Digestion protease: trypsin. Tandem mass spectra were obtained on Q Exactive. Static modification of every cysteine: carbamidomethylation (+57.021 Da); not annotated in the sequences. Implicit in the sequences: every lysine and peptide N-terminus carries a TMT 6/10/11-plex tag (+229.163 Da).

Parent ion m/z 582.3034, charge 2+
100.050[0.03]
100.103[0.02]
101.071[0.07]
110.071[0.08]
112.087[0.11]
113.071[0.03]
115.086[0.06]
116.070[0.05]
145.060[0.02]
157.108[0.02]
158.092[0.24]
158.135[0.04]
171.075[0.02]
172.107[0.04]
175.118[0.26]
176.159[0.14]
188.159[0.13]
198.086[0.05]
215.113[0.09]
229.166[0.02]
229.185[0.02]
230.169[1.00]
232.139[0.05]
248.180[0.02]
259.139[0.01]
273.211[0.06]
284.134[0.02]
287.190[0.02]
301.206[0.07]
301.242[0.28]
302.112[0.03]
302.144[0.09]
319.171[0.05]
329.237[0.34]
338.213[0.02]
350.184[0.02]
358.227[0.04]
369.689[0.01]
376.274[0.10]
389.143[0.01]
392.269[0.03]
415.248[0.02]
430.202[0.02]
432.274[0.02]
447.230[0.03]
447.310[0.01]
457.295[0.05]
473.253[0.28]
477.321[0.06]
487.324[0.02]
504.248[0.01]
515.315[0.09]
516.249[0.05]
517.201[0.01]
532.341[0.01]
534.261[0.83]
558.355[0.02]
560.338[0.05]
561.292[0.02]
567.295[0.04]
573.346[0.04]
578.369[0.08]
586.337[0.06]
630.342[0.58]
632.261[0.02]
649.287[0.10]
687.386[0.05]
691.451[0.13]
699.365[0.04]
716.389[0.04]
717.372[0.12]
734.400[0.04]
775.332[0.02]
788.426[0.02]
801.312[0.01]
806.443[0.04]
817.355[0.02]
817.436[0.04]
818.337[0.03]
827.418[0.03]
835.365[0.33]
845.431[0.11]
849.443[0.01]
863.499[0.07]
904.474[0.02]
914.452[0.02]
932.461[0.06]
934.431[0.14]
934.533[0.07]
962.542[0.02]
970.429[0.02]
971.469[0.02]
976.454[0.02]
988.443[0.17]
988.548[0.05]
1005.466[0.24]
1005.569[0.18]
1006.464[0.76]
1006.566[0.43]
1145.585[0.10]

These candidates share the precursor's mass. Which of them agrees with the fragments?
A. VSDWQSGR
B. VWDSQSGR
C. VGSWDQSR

The answer is VWDSQSGR, option B. The b and y ions that match come to 9 for A, 13 for B and 3 for C.

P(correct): 99%
Peak labels:
  101.071 Q immonium
  112.087 R-NH3 immonium
  157.108 y1-H2O
  158.092 y1-NH3
  175.118 y1
  215.113 y2-NH3
  230.169 tag ion
  232.139 y2
  301.242 a1
  302.144 y3-NH3
  319.171 y3
  329.237 b1
  389.143 internal WDS
  430.202 y4-NH3
  447.230 y4
  487.324 a2
  515.315 b2
  516.249 y5-H2O
  517.201 internal WDSQ
  534.261 y5
  630.342 b3
  632.261 y6-NH3
  649.287 y6
  699.365 b4-H2O
  717.372 b4
  817.355 y7-H2O
  817.436 a5
  818.337 y7-NH3
  827.418 b5-H2O
  835.365 y7
  845.431 b5
  904.474 a6
  914.452 b6-H2O
  932.461 b6
  971.469 b7-H2O